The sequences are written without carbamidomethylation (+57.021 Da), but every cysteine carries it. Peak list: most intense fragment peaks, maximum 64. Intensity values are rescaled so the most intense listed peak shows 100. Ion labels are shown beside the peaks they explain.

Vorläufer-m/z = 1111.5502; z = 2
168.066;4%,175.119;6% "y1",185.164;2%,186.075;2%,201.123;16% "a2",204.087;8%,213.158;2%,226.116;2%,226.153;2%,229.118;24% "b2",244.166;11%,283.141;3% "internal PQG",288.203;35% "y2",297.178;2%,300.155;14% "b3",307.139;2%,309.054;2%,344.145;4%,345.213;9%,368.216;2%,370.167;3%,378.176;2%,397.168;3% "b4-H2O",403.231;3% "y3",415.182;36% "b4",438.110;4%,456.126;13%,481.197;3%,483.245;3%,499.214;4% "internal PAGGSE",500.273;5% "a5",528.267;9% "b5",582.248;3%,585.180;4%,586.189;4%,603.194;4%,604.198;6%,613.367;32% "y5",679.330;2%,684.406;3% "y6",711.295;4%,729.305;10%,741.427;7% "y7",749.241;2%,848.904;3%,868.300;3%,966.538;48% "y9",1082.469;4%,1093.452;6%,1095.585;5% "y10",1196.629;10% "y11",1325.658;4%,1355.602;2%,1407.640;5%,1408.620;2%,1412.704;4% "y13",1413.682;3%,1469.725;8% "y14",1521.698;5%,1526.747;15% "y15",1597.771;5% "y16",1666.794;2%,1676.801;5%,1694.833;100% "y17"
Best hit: DLADLPAGGSETEPQGAPIDLR
Match confidence: almost certain
Modified residues: none | Theoretical neutral mass: 2221.0863 Da | Matched intensity: 70% | Backbone bonds with an ion: 17 of 21 | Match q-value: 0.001 | From protein: Solute carrier family 38 member 10 (Slc38a10, Q5I012) | Protein positions: 810-831 | Neutral mass: 2221.086 Da | Residues the ladder does not order: D1-L2, S10-E11, P14-Q15, P18-I19

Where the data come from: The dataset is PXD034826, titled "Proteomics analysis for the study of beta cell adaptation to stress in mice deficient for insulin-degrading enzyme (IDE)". Sample: Mus musculus. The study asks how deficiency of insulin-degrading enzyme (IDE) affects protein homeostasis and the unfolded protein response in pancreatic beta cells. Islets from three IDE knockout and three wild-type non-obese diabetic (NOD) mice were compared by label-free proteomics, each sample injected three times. Experimental condition: strain: NOD; material: pancreatic islets. Protease for the digest: trypsin. The spectra were recorded on timsTOF. Multiply charged fragments may be listed at their singly charged m/z, since the data were charge-deconvoluted.